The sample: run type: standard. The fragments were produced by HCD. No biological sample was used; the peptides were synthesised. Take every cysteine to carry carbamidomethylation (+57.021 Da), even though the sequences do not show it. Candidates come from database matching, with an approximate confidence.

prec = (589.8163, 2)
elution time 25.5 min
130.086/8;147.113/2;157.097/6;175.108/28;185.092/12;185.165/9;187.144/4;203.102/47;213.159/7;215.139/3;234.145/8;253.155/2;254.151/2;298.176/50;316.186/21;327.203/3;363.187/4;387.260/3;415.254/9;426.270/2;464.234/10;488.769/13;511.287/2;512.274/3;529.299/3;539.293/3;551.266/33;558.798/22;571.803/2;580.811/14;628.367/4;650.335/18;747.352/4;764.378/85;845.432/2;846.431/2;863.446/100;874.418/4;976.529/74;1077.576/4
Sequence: TTIVNVSTESK
Estimated confidence: 0.99
Competing matches: none in contention
Modifications: none; Elemental formula: C49H87N13O20; Monoisotopic mass: 1177.6190 Da; Precursor error: -0.8 ppm; Precursor neutral mass: 1177.618 Da
Peak labels: 130.09: y1-NH3; 147.11: y1; 175.11: a2; 185.09: b2-H2O; 185.17: internal-IV-CO; 187.14: internal-TI-CO; 203.10: b2; 213.16: internal-IV; 215.14: internal-TI; 234.15: y2; 298.18: b3-H2O; 316.19: b3; 327.20: internal-IVN; 363.19: y3; 387.26: a4; 415.25: b4; 426.27: internal-IVNV; 464.23: y4; 488.77: y9 2+; 511.29: b5-H2O; 512.27: b5-NH3; 529.30: b5; 539.29: y10 2+; 551.27: y5; 580.81: precursor-H2O 2+; 628.37: b6; 650.34: y6; 747.35: y7-NH3; 764.38: y7; 845.43: y8-H2O; 863.45: y8; 976.53: y9; 1077.58: y10